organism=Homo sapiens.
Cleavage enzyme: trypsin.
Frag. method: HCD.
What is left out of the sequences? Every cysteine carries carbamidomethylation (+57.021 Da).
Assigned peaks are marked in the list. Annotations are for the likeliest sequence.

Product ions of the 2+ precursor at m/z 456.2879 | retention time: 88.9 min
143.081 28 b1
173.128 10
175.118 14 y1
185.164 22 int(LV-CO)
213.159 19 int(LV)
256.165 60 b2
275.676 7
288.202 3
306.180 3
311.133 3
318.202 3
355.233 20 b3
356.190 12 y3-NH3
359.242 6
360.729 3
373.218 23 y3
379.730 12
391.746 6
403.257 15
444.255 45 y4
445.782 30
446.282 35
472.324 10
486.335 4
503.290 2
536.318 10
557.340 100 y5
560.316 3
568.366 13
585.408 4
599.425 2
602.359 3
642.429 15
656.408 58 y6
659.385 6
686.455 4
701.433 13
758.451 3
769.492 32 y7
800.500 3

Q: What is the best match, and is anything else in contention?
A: (carb)-VLVLAPTR
Certainty: very strong
Next best: n/a

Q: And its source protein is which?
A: ATP-dependent RNA helicase DDX50 (DDX50, Q9BQ39), residues 214 to 221 (other genes whose proteins hold it: 1).

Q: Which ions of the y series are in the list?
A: y1, y3, y4, y5, y6 and y7.

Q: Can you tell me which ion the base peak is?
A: m/z 557.340 is y5: the last 5 residues (LAPTR), charge 1+.